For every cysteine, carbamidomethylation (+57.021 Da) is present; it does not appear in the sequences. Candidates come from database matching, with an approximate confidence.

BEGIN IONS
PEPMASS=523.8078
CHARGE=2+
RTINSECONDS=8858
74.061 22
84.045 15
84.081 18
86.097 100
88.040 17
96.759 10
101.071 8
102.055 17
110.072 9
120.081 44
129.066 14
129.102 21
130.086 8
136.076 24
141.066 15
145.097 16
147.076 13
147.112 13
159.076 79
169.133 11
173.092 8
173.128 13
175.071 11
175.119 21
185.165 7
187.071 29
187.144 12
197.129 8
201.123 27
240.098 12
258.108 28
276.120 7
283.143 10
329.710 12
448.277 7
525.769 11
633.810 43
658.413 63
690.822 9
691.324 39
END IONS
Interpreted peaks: 74.061 is T immonium; 84.081 is K-17 immonium; 86.097 is L/I immonium; 129.102 is y1-18; 130.086 is y1-17; 147.076 is a2; 147.112 is y1; 175.071 is b2; 258.108 is b3-18; 276.120 is b3; 329.710 is y6^2; 448.277 is y4; 658.413 is y6
Putative IDs:
- SSTIPLTLSK - 99%
Molecular formula: C46H83N11O16
Share of listed intensity explained: 38%
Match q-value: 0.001
Source protein: HEAT repeat-containing protein 1 (TRIADDRAFT_58870, B3S3W5)
Residues: 1095-1104

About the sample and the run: The sample was prepared from Trichoplax sp. H2. Sample conditions: material: whole animals. For digestion, trypsin was used. Note that the data were acquired on Q Exactive with HCD fragmentation.